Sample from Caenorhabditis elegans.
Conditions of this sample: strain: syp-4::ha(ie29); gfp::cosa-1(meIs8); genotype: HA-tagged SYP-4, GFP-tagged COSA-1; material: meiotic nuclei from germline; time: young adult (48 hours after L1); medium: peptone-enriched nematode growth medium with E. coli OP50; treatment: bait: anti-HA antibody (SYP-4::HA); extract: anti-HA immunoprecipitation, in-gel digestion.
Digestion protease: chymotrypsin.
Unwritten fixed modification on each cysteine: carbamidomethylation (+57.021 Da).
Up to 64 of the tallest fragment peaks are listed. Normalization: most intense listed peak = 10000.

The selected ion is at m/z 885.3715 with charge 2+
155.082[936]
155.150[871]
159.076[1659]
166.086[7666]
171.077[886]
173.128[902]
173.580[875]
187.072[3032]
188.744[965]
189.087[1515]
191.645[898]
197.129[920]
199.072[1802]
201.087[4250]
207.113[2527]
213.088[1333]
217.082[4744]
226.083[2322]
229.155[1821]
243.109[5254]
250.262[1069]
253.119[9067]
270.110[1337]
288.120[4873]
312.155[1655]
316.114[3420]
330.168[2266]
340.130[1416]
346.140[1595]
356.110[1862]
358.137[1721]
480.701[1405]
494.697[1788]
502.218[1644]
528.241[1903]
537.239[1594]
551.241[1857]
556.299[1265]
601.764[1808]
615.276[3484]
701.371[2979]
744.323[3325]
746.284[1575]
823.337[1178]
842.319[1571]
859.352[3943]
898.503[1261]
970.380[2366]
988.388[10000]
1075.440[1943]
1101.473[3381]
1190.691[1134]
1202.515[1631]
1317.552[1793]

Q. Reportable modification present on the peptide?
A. Negative.

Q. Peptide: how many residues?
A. 15 residues in total.

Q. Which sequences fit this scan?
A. NQDKEEDELTDAESF [high, 99%]

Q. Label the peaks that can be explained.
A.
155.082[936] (?)
155.150[871] (?)
159.076[1659] (internal DA-28)
166.086[7666] (y1)
171.077[886] (?)
173.128[902] (?)
173.580[875] (?)
187.072[3032] (internal DA)
188.744[965] (?)
189.087[1515] (internal TD-28)
191.645[898] (?)
197.129[920] (?)
199.072[1802] (internal TD-18)
201.087[4250] (internal AE)
207.113[2527] (?)
213.088[1333] (?)
217.082[4744] (internal TD)
226.083[2322] (b2-17)
229.155[1821] (?)
243.109[5254] (b2)
250.262[1069] (?)
253.119[9067] (y2)
270.110[1337] (internal TDA-18)
288.120[4873] (internal TDA)
312.155[1655] (internal LTD-18)
316.114[3420] (internal DAE)
330.168[2266] (internal LTD)
340.130[1416] (b3-18)
346.140[1595] (?)
356.110[1862] (?)
358.137[1721] (b3)
480.701[1405] (?)
494.697[1788] (b8^2)
502.218[1644] (internal DKEE)
528.241[1903] (?)
537.239[1594] (?)
551.241[1857] (b9^2)
556.299[1265] (?)
601.764[1808] (b10^2)
615.276[3484] (b5)
701.371[2979] (?)
744.323[3325] (b6)
746.284[1575] (?)
823.337[1178] (?)
842.319[1571] (b7-17)
859.352[3943] (b7)
898.503[1261] (?)
970.380[2366] (b8-18)
988.388[10000] (b8)
1075.440[1943] (?)
1101.473[3381] (b9)
1190.691[1134] (?)
1202.515[1631] (b10)
1317.552[1793] (b11)